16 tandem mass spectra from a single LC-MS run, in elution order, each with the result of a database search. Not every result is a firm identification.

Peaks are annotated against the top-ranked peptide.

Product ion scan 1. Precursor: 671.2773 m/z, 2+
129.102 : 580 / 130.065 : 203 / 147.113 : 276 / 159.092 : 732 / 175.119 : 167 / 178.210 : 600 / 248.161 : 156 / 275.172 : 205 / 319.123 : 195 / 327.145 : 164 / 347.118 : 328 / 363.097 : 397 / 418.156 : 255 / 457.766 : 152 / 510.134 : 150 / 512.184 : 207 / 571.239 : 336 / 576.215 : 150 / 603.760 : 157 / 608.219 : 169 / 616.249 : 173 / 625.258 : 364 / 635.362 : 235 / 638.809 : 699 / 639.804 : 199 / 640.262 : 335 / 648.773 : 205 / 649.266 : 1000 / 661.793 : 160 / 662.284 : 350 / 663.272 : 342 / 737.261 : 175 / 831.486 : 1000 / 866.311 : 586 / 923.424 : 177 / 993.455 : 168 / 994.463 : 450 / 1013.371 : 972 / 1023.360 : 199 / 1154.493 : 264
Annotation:
129.102,y1-H2O
147.113,y1
159.092,imm W
248.161,y2
319.123,a2
347.118,b2
418.156,b3
512.184,b8++
1023.360,b8
Best hit: WC[+57.0215]AVSEHEATK with an aluminium ion in place of three protons (+23.958 Da); the site is not settled (tentative, 45%) or something unlisted (tentative, 55%)

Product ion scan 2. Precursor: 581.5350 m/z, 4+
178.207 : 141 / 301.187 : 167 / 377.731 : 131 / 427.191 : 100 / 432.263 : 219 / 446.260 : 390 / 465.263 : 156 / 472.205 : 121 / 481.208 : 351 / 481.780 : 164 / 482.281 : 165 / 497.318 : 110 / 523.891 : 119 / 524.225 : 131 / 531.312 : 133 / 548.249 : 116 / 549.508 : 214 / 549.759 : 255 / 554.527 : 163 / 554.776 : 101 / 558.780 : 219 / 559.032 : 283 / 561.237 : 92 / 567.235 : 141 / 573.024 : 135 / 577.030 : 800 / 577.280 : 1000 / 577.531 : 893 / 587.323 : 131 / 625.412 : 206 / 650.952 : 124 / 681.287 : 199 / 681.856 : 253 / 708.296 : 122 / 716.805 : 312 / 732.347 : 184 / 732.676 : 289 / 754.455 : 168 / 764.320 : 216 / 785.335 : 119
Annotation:
377.731,b6++
446.260,b7++
472.205,y7-H2O++
481.208,y7++
481.780,b8++
482.281,b8++ 13C
497.318,b4
523.891,y13+++
524.225,y13+++ 13C
531.312,b9++
567.235,y9++
577.030,prec-H2O++++
577.280,prec-NH3++++
577.531,prec-NH3++++ 13C
587.323,b10-NH3++
625.412,b5
650.952,b16+++
681.287,y11++
681.856,b12++
708.296,y12-NH3++
716.805,y12++
754.455,b6
785.335,y13++
Best hit: VRQLKEHAVEGDC[+57.0215]DFQLLK and a calcium ion in place of two protons (+37.947 Da), position not fixed by the fragments (good, 90%)

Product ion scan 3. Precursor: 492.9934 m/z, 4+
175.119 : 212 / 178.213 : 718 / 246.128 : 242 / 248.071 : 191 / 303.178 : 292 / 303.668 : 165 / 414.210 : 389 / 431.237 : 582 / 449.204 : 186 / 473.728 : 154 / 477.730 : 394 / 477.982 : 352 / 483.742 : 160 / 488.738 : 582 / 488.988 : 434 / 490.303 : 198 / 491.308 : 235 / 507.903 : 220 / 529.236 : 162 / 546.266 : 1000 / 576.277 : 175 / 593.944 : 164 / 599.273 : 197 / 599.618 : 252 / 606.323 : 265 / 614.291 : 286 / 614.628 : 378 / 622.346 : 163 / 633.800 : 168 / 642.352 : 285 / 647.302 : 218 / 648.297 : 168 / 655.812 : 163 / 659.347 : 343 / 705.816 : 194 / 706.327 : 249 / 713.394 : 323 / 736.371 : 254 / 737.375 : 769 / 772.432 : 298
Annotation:
175.119,y1
303.178,y2
414.210,y3-NH3
431.237,y3
488.738,prec-NH3++++
488.988,prec-NH3++++ 13C
529.236,y4-NH3
546.266,y4
599.273,b10++
614.291,y15+++
614.628,y15+++ 13C
647.302,b11-NH3++
655.812,b11++
659.347,y5
772.432,y6
Best hit: KDKADC[+57.0215]VQTLLLDQQR + a calcium ion in place of two protons (+37.947 Da) (site open) (tentative, 40%) or something unlisted (tentative, 60%)

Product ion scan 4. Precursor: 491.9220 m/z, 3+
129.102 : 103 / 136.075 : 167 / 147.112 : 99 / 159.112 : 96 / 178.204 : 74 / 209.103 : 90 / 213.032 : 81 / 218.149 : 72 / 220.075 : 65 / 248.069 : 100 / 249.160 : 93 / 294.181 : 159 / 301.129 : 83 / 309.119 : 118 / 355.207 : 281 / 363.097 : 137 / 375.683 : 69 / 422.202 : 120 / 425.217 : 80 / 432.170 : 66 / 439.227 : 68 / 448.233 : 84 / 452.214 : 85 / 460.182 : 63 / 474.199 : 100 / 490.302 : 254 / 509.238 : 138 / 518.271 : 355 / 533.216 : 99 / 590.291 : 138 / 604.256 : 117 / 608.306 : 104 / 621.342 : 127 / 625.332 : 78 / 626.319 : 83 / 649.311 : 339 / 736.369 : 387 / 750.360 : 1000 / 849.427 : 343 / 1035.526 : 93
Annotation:
129.102,y1-H2O
136.075,imm Y
147.112,y1
209.103,internal HA
218.149,y2
301.129,internal YH
309.119,b4-NH3
355.207,y3
375.683,y6++
422.202,b5-NH3
425.217,y7++
432.170,internal MYH
439.227,b5
509.238,b6-NH3
518.271,y4
533.216,internal TMYH
608.306,b7-NH3
625.332,b7
649.311,y5
750.360,y6
849.427,y7
1035.526,y9
Best hit: GQGT[-18.0106]LSVVTMYHAK (fair, 75%) or QGGT[-18.0106]LSVVTMYHAK (speculative, 5%) or something unlisted (speculative, 20%)

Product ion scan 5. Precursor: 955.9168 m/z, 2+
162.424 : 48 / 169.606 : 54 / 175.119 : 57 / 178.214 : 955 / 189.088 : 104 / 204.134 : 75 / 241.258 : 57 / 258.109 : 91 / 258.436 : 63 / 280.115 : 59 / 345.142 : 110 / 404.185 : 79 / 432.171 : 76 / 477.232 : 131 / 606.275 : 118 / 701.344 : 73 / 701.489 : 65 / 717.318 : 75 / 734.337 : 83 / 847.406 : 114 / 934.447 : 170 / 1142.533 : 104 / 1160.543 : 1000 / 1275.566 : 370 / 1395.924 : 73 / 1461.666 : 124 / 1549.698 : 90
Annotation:
189.088,b2
204.134,y2
258.109,b3-H2O
345.142,b4-H2O
432.171,b5-H2O
477.232,y5
606.275,y6
717.318,y7-NH3
734.337,y7
847.406,y8
934.447,y9
1142.533,y11-H2O
1160.543,y11
1275.566,y12
1461.666,y13
Best hit: TSSSSWDPESLQEGSEGK (firm, 99%)
Modified residues: none | Theoretical neutral mass: 1909.8177 Da

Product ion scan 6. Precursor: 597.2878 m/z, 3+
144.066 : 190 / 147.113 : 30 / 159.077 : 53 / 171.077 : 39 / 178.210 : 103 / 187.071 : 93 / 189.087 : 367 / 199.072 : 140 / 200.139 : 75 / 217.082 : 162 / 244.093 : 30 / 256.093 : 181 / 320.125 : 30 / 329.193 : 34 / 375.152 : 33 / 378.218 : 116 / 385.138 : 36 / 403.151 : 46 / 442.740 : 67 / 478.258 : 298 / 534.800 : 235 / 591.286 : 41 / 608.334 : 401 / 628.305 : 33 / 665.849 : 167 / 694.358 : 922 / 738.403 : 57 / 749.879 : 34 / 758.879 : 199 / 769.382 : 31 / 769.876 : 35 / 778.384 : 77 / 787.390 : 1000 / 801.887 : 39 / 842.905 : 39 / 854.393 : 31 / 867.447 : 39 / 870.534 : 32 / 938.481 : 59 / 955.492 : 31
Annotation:
159.077,internal TG
187.071,internal GE
189.087,a2
199.072,b2-H2O
217.082,b2
244.093,internal GEG
256.093,b3-H2O
320.125,internal GDF
329.193,y3
375.152,a4
378.218,y8++
385.138,b4-H2O
403.151,b4
442.740,y9++
478.258,y10++
534.800,y11++
591.286,prec-H2O+++
608.334,y12++
665.849,y13++
694.358,y14++
738.403,y8-NH3
749.879,y15-H2O++
758.879,y15++
778.384,y16-H2O++
787.390,y16++
867.447,y9-NH3
938.481,y10-NH3
Best hit: DTGEGDFLAEGGGVRGPR (firm, 99%)
Modified residues: none | Theoretical neutral mass: 1788.8391 Da

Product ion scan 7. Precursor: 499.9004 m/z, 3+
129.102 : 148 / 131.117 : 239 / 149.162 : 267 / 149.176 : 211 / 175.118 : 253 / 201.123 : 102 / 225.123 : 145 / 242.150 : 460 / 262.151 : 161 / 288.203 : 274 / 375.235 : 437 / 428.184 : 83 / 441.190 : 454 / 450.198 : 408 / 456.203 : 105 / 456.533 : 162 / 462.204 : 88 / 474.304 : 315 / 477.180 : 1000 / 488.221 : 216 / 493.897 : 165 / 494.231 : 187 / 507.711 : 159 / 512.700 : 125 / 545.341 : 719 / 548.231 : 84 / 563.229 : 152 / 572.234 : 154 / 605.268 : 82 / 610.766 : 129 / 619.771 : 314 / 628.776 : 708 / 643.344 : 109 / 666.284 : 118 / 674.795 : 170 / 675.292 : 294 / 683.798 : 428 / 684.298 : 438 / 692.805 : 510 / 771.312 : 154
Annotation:
175.118,y1
201.123,internal LS
225.123,b2-NH3
242.150,b2
262.151,y2
375.235,y3
462.204,y13+++
474.304,y4
493.897,prec-H2O+++
494.231,prec-H2O+++ 13C
507.711,y10++
545.341,y5
563.229,y11-H2O++
572.234,y11++
619.771,y12-H2O++
628.776,y12++
643.344,y6-NH3
683.798,y13-H2O++
684.298,y13-NH3++
692.805,y13++
Best hit: IQIEDGSGDAVLSR with a calcium ion in place of two protons (+37.947 Da); the site is not settled (good, 90%)

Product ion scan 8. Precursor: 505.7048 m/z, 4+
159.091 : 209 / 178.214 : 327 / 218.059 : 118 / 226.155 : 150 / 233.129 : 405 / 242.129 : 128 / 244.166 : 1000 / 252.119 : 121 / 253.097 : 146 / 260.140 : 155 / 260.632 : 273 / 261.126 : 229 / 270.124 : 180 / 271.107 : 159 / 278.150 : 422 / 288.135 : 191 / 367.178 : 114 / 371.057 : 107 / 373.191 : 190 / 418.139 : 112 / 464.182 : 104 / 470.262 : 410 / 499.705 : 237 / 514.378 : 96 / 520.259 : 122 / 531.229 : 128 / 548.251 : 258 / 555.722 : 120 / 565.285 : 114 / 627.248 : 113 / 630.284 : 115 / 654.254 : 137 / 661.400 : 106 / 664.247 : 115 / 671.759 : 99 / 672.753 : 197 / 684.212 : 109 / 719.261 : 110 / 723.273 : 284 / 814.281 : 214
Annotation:
159.091,imm W
218.059,internal GC[+57.0215]
226.155,y2-H2O
233.129,internal PY-CO
244.166,y2
260.140,a2
261.126,internal PY
270.124,b2-H2O
288.135,b2
367.178,b3-H2O
418.139,internal GC[+57.0215]EA
464.182,y7++
499.705,y8++
520.259,a4
548.251,b4
654.254,y5
672.753,y11++
814.281,y6
Best hit: WTPYQGC[+57.0215]EALC[+57.0215]C[+57.0215]PEPK plus an aluminium ion in place of three protons (+23.958 Da), site not determined (good, 90%)

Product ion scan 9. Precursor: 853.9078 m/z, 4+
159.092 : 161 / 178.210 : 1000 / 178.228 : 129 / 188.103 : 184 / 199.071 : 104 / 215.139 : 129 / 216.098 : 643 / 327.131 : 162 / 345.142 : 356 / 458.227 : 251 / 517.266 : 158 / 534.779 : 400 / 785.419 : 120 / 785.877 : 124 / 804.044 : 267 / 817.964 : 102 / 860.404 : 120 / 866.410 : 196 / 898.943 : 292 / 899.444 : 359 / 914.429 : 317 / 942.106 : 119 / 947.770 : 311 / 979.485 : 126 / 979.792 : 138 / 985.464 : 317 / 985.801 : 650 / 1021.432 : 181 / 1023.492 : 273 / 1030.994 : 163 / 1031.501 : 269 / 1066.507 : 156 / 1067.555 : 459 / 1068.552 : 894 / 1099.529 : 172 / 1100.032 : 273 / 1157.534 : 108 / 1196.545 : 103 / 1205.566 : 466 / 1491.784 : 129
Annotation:
159.092,imm W
188.103,a2
199.071,b2-NH3
216.098,b2
327.131,b3-H2O
345.142,b3
458.227,b4
804.044,y20+++
898.943,y15++
899.444,y15++ 13C
947.770,y24+++
985.464,y25+++
985.801,y25+++ 13C
1030.994,y17++
1031.501,y17++ 13C
1099.529,b10
1196.545,b11-H2O
1205.566,y20++
Best hit: NTEILTGSWPDHTYPEGTEAIYKC[+57.0215]RPGYR selected as M+1 (good, 90%)
Modified residues: carbamidomethylation on C24 | Theoretical neutral mass: 3410.5990 Da

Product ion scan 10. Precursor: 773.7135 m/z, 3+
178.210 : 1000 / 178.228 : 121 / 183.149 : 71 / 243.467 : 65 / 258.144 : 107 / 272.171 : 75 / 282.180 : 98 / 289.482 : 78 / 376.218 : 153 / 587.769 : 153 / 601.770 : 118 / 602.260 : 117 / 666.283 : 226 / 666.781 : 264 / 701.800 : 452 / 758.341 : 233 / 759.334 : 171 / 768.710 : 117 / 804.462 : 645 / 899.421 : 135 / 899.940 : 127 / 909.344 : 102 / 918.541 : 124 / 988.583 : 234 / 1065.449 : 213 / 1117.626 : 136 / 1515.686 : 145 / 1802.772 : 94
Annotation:
258.144,y2-NH3
282.180,internal ALP
376.218,y3
666.283,b12++
666.781,b12++ 13C
701.800,b13++
758.341,b14++
804.462,y7
988.583,y9
1065.449,b10
1117.626,y10
1515.686,b14
Best hit: KGD[-18.0106]TFSC[+57.0215]MVGHEALPLAFTQK (speculative, 15%) or KGDTFS[-18.0106]C[+57.0215]MVGHEALPLAFTQK (speculative, 10%) or KGDT[-18.0106]FSC[+57.0215]MVGHEALPLAFTQK (speculative, 10%) or something unlisted (fair, 65%)

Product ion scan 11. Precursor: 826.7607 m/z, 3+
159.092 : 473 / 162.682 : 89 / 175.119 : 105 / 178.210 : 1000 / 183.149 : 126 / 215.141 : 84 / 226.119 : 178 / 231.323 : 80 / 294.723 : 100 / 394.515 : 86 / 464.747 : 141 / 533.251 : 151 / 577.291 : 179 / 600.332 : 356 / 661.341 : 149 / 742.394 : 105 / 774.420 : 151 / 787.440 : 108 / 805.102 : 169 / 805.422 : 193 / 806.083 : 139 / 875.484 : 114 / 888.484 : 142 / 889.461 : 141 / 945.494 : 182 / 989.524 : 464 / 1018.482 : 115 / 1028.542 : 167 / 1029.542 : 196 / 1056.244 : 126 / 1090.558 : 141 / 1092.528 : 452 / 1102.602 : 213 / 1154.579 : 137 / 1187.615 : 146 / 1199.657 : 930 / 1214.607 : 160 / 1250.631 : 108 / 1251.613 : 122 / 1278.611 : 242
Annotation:
159.092,imm W
175.119,y1
215.141,internal LT
464.747,b8-NH3++
533.251,y4
577.291,b4
600.332,y10++
661.341,y5
774.420,y6
787.440,b6
875.484,y7
888.484,b7
945.494,b8
989.524,y8
1092.528,b9
1102.602,y9
1199.657,y10
1214.607,b10-CH4SO
1278.611,b10
Best hit: RFIC[+57.0215]PLTGM[+15.9949]WPINTLKC[+57.0215]TPR selected as M+1 (firm, 98%)
Modified residues: carbamidomethylation on C4, oxidation on M9 and carbamidomethylation on C17 | Theoretical neutral mass: 2476.2541 Da

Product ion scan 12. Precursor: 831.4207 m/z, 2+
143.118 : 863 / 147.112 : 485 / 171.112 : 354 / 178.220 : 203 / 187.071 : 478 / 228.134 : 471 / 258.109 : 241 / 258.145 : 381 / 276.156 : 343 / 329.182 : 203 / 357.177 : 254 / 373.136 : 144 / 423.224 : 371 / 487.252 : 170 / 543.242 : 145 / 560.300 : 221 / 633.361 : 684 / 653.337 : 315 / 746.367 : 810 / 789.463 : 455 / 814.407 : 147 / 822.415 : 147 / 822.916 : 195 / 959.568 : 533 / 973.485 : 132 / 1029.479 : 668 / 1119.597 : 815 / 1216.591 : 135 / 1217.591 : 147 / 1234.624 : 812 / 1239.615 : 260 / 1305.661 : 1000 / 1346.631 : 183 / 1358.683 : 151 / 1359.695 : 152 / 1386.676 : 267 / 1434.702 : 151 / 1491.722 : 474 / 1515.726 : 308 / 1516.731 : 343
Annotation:
143.118,a2
147.112,y1
171.112,b2
187.071,internal GE
228.134,b3
258.109,internal GEA
258.145,y2-H2O
276.156,y2
329.182,a4
357.177,b4
373.136,internal GEAD
423.224,y3
487.252,internal PLFE
543.242,b6
560.300,y9++
633.361,y5
653.337,y11++
746.367,y13++
789.463,y6
822.415,prec-H2O++
822.916,prec-H2O++ 13C
959.568,y8
1029.479,b10
1119.597,y9
1217.591,y10-NH3
1234.624,y10
1239.615,b12
1305.661,y11
1358.683,a13
1359.695,a13 13C
1386.676,b13
1434.702,y12
1491.722,y13
1515.726,b14
1516.731,b14 13C
Best hit: GLGEADC[+57.0215]GLRPLFEK (firm, 99%)
Modified residues: carbamidomethylation on C7 | Theoretical neutral mass: 1660.8243 Da

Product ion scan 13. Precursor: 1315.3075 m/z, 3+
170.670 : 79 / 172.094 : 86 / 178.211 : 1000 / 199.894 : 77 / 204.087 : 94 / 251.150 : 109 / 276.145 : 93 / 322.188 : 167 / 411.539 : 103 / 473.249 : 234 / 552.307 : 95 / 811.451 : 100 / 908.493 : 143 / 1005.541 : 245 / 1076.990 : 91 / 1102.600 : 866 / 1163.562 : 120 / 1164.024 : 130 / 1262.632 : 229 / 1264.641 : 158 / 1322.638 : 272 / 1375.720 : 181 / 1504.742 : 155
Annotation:
251.150,b2
322.188,b3
473.249,y4
811.451,y7
908.493,y8
1005.541,y9
1102.600,y10
1262.632,y11
1322.638,b11
1375.720,y12
Best hit: LHAVC[+57.0215]INGRWDPEVTC[+57.0215]SMAQIQLC[+57.0215]PPPPQIPNSR selected as M+2 (fair, 80%) or something unlisted (speculative, 20%)

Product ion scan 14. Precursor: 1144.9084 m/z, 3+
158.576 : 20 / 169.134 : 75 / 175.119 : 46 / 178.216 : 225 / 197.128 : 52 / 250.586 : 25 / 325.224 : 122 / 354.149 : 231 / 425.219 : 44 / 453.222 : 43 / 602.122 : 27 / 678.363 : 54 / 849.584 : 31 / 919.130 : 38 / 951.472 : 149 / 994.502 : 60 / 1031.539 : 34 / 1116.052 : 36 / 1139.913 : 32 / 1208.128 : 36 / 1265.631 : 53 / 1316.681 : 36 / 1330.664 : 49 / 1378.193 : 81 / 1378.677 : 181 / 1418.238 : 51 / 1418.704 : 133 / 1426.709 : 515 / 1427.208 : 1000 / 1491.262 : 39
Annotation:
175.119,y1
325.224,internal PVK
354.149,b3
453.222,b4
678.363,b6
1031.539,y8
1208.128,y21++
1316.681,b12
1378.193,y24++
1426.709,y25++
1427.208,y25++ 13C
Best hit: C[+39.9949]LPVKPPENGKIISGAMEPDREYYFGQVVR (tentative, 40%) or something unlisted (tentative, 60%)

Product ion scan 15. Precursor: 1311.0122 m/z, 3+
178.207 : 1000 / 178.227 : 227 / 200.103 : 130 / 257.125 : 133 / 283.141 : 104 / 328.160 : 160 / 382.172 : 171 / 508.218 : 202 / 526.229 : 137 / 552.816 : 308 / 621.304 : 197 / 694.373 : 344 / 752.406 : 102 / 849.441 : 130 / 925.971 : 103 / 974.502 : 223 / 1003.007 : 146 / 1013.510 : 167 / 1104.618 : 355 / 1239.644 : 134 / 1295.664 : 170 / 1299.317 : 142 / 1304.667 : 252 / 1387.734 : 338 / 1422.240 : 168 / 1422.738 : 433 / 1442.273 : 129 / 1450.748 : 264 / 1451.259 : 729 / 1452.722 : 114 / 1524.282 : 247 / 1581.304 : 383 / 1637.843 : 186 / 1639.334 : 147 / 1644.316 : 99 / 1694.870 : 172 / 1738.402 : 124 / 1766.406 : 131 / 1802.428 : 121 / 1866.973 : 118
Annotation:
200.103,b2
257.125,b3
328.160,b4
382.172,b5-NH3
526.229,b7-NH3
552.816,y9++
694.373,y12++
925.971,y17++
974.502,y18++
1003.007,y19++
1013.510,b11-NH3
1104.618,y9
1295.664,y25++
1304.667,prec-H2O+++
1387.734,y12
1422.240,y28++
1422.738,y28++ 13C
1450.748,y29++
1451.259,y29++ 13C
1524.282,y30++
1581.304,y31++
1637.843,y32++
1766.406,y35++
Best hit: QAGAAGSLLNFGPGVLSSGQLGPPGPPN[+0.9840]APDHAALHPFRR selected as M+1 (good, 90%)
Modified residues: deamidation on N28 | Theoretical neutral mass: 3929.0085 Da

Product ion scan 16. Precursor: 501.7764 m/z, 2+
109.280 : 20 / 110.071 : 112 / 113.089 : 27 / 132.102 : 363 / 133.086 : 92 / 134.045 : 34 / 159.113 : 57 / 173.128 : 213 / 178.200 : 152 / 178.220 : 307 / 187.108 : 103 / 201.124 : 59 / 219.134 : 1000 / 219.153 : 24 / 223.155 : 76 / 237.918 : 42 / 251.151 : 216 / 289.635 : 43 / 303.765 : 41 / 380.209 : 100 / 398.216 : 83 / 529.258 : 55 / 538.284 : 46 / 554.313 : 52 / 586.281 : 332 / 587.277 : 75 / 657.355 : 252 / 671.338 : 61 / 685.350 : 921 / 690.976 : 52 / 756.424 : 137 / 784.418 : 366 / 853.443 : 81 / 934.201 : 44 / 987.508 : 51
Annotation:
110.071,imm H
132.102,y1
159.113,internal VS-CO
187.108,internal VS
201.124,y2-H2O
219.134,y2
223.155,a2
251.151,b2
380.209,b3-H2O
398.216,b3
529.258,b4
586.281,b5
657.355,a6
685.350,b6
756.424,a7
784.418,b7
853.443,b8-H2O
Best hit: HLFMGVVSL (firm, 99%)
Modified residues: none | Theoretical neutral mass: 1001.5368 Da

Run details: The analysed material came from Macaca mulatta. Experimental condition: material: depleted plasma; health: cortical injury of primary motor cortex; time: 14 days after injury (before second infusion). Proteolytic enzyme: trypsin. These are HCD spectra acquired on Orbitrap Fusion Lumos.